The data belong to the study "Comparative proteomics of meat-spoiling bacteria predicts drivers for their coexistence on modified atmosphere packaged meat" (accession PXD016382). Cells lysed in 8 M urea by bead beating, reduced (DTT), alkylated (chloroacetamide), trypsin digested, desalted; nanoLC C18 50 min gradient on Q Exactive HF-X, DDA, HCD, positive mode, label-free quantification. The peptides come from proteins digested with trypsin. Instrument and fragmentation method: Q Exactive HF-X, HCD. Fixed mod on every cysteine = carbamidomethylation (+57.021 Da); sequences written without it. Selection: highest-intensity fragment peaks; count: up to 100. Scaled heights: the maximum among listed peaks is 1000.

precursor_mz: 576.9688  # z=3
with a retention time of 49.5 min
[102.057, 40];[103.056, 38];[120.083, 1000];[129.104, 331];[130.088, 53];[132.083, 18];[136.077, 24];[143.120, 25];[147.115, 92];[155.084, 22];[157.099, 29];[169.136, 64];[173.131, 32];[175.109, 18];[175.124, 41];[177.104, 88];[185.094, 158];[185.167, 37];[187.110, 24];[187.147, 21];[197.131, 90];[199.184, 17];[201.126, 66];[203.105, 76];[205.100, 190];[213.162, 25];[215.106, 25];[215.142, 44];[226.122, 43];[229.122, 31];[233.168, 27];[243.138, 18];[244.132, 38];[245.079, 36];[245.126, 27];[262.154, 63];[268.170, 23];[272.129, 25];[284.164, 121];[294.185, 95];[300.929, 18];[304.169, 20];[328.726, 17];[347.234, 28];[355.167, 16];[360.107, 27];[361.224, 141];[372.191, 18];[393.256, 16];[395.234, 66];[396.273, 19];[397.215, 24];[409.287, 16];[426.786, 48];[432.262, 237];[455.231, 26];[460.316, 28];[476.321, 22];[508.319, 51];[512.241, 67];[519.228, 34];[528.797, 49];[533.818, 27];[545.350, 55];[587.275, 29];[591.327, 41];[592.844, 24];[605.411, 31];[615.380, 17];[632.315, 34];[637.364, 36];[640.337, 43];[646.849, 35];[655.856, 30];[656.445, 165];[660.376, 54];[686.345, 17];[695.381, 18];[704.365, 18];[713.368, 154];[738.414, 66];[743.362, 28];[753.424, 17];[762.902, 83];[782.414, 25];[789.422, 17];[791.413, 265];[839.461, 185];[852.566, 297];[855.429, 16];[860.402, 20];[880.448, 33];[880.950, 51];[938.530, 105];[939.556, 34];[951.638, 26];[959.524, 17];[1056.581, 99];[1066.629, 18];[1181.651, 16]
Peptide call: FGVDEDKVTTELTFK
Probability: 99%
Other possibilities: n/a
PTMs: none
Molecular formula: C78H121N17O27
Theoretical neutral mass: 1727.8618 Da
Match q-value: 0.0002
Source protein: Acyl carrier protein (acpP, A0AAW9JU59)
Protein positions: 18-32
Species: Carnobacterium maltaromaticum
Assignments: 102.057 immonium E, 120.083 immonium F, 129.104 y1-H2O, 130.088 y1-NH3, 147.115 y1, 157.099 int. GV, 173.131 int. VT-CO, 175.109 int. TT-CO, 177.104 a2, 185.094 int. TT-H2O, 187.110 int. VD-CO, 187.147 int. LT-CO, 197.131 int. LT-H2O, 201.126 int. VT, 203.105 int. TT, 205.100 b2, 215.106 int. VD, 215.142 int. LT, 243.138 int. EL, 244.132 int. DK, 245.079 int. DE, 272.129 int. GVD, 294.185 y2, 304.169 b3, 360.107 int. DED, 395.234 y3, 508.319 y4, 533.818 y9^2, 591.327 y10^2, 637.364 y5, 646.849 y11-H2O^2, 655.856 y11^2, 704.365 y12-H2O^2, 713.368 y12^2, 738.414 y6, 762.902 y13^2, 782.414 y14-H2O^2, 791.413 y14^2, 839.461 y7, 938.530 y8, 1066.629 y9, 1181.651 y10
Probable co-eluting peptide: KNEM[Oxidation]INNFIKPGLEDLAVSR (4+), giving 262.154 y2, 361.224 y3, 372.191 b3, 432.262 y4, 519.228 b4, 545.350 y5, 632.315 b5, 660.376 y6, 789.422 y7, 860.402 b7, 959.524 y9, 1056.581 y10